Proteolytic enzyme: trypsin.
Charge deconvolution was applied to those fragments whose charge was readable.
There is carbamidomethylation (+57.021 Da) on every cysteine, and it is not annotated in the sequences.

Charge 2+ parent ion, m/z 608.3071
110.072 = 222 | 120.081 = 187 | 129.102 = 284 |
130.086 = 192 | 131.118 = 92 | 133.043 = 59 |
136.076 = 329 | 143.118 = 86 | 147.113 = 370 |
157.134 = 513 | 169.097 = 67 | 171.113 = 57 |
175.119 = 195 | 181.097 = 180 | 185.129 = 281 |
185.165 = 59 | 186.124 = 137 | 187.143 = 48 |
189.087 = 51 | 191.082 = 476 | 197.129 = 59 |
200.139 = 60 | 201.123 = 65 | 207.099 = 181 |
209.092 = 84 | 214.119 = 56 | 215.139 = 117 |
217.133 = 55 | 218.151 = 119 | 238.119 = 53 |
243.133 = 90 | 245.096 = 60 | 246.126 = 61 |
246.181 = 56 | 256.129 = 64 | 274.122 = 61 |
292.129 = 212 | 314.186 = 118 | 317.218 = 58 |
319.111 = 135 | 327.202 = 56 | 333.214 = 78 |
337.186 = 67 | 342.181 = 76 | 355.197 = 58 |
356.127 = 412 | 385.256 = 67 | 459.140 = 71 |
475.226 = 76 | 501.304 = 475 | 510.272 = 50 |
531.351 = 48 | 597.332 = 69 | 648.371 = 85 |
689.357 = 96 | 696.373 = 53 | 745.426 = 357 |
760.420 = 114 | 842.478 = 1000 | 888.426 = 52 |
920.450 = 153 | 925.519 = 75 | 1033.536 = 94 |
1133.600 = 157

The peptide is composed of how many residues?
The peptide is 11 residues long.

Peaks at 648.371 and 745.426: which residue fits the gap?
The interval measures 97.055 and matches proline (P), residue mass 97.053.

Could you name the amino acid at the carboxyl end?
Lysine, written K.

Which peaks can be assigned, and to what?
120.081 [imm(F)]; 129.102 [y(1)-H2O+]; 130.086 [y(1)-NH3+]; 147.113 [y(1)+]; 209.092 [b(2)-H2O+]; 238.119 [internal PAS-H2O]; 246.181 [y(2)+]; 256.129 [internal PAS]; 333.214 [y(3)+]; 342.181 [internal PPF]; 355.197 [internal PASV]; 356.127 [b(3)-H2O+]; 501.304 [y(5)+]; 510.272 [internal PPFPA]; 648.371 [y(6)+]; 745.426 [y(7)+]; 842.478 [y(8)+]; 925.519 [y(9)-CH4SO+]

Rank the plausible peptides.
EPM(ox)PPFPASVK
Est. probability: 0.99